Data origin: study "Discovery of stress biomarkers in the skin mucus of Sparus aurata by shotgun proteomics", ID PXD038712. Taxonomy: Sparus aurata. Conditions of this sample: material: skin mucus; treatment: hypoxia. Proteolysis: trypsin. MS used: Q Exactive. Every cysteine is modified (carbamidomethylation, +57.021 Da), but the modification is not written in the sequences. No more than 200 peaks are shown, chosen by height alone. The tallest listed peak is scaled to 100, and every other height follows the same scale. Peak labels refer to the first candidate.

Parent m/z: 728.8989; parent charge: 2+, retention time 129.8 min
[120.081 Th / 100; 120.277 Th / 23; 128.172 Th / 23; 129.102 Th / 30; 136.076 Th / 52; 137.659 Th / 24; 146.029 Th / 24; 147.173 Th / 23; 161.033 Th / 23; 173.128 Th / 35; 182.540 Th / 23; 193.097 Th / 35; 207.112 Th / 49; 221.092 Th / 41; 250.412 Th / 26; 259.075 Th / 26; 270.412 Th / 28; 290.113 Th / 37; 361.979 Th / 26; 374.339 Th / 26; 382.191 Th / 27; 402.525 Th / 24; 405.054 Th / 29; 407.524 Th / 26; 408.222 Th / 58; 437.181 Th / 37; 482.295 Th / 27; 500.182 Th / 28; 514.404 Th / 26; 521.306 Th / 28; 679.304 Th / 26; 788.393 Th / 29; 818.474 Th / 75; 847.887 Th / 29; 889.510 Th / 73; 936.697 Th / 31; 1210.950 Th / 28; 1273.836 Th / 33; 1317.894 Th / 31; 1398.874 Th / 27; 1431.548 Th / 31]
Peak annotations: {"408.222": "y3+", "521.306": "y4+", "818.474": "y7+", "889.510": "y8+", "221.092": "b2+", "129.102": "y1-H2O+", "290.113": "b3-H2O+", "437.181": "b4-H2O+", "193.097": "a2+", "120.081": "immonium F", "136.076": "immonium Y"}
Likeliest peptide: GYSFIAPSILFNK
Confidence in the match: very likely, 90%
PTMs: none
Elemental formula: C71H105N15O18
Calculated monoisotopic mass: 1455.7762 Da
Precursor mass error: +4.8 ppm
Matched intensity: 40%
Bond coverage: 5 of 12
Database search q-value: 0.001
Protein match: Ribosomal protein S6 kinase (RPS6KA4, A0A671U4D1)
Location: 375-387
Residues whose order the peaks leave open: G1-Y2, S3-I5, P7-I9, F11-K13